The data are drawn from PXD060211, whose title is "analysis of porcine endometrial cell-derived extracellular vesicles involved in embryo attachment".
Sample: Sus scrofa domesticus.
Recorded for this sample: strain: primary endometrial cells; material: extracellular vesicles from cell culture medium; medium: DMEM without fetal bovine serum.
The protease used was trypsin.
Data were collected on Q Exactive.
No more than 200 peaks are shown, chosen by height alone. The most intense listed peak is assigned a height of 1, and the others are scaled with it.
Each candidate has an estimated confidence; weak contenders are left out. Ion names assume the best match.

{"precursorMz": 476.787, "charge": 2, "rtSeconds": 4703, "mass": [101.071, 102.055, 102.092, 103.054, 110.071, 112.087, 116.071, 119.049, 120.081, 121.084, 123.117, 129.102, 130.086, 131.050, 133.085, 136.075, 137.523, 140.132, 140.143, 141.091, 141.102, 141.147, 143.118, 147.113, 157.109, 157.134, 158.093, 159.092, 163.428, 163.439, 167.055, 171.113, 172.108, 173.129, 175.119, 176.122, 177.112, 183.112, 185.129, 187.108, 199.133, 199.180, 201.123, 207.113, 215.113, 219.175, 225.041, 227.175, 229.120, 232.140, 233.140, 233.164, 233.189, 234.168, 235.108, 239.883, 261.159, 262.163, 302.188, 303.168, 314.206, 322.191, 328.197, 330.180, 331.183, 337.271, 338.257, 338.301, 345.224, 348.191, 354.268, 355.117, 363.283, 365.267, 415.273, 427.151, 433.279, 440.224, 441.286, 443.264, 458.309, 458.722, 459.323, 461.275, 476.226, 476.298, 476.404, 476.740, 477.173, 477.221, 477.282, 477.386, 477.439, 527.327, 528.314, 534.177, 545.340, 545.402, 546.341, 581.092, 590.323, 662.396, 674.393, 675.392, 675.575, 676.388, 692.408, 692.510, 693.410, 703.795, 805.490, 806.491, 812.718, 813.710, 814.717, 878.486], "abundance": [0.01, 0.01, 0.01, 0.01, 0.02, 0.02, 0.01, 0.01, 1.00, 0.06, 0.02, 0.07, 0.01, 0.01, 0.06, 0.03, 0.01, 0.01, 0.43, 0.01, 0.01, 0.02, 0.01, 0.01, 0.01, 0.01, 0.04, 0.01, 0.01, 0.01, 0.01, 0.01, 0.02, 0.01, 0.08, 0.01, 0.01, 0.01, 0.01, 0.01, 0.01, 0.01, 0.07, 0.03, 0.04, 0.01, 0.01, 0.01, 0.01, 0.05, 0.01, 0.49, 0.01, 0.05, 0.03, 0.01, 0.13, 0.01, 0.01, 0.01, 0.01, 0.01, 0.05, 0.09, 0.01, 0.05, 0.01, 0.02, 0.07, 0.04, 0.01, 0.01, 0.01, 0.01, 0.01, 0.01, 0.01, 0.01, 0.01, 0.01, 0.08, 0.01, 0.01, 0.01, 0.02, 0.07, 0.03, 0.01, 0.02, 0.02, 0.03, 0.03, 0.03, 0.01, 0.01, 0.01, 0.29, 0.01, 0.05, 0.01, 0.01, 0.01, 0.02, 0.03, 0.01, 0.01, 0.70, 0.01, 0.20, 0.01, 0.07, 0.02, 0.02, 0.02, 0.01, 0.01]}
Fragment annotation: 112.087 = imm. R-NH3, 120.081 = imm. F, 121.084 = imm. F+i, 143.118 = internal LG-CO, 157.109 = y1-H2O, 158.093 = y1-NH3, 171.113 = internal LG, 173.129 = internal SL-CO, 175.119 = y1, 176.122 = y1+i, 183.112 = internal SL-H2O, 199.180 = internal LL-CO, 201.123 = internal SL, 207.113 = internal FS-CO, 215.113 = y2-NH3, 227.175 = internal LL, 232.140 = y2, 233.164 = a2, 234.168 = a2+i, 235.108 = internal FS, 261.159 = b2, 262.163 = b2+i, 314.206 = internal SLL, 328.197 = y3-NH3, 330.180 = internal LFS-H2O, 331.183 = internal LFS-H2O+i, 345.224 = y3, 348.191 = internal LFS, 441.286 = y4-NH3, 458.309 = y4, 461.275 = internal LFSL, 527.327 = y5-H2O, 528.314 = y5-NH3, 545.340 = y5, 546.341 = y5+i, 674.393 = y6-H2O, 692.408 = y6, 693.410 = y6+i, 805.490 = y7, 806.491 = y7+i
Matches:
1. FLFSLLGR | 90%
Mods: none
Intensity explained: 74%
Cleavages seen: 7 of 7
Protein: Aminoacyl tRNA synthase complex-interacting multifunctional protein 2 (AIMP2, A0A8D0X0B6)
Position in protein: 215-222
Species: Sus scrofa
Neutral mass: 951.559 Da